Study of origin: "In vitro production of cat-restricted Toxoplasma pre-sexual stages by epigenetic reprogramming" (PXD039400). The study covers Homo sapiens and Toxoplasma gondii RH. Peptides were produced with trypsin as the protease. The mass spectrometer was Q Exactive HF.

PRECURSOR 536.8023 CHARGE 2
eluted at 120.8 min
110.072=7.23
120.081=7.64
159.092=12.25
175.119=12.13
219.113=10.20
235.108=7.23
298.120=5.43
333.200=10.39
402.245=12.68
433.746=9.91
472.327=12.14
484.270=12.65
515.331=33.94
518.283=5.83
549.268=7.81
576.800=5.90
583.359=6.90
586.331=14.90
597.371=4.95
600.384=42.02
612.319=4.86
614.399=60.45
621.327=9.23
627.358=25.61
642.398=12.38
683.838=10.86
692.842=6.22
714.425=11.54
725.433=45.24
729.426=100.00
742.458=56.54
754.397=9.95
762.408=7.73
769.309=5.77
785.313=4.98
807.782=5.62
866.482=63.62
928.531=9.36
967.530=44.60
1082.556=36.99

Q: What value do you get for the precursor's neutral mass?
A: 1071.590 Da, the result of (m/z minus 1.00728) times 2.

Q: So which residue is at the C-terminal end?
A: Arginine (R)

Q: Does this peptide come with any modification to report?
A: No, nothing to report.

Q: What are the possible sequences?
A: GSWQVLLNR, near certain, 99%

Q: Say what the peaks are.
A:
y5	614.399
y6	742.458
y6-NH3	725.433
y4	515.331
y3	402.245
imm(W)	159.092
y1	175.119
y7	928.531
y5-NH3	597.371

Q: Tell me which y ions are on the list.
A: y1, y3, y4, y5, y6 and y7.

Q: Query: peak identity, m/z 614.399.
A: Peak m/z 614.399 -> y5: the last 5 residues (VLLNR), charge 1+.

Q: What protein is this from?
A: Transmembrane protein (TGVEG_320740, A0A125YW86, Toxoplasma gondii), residues 177 to 185; it is shared, with other genes numbering 1.

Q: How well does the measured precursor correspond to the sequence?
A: Calculated m/z 536.7985 implies an error of +7.0 ppm.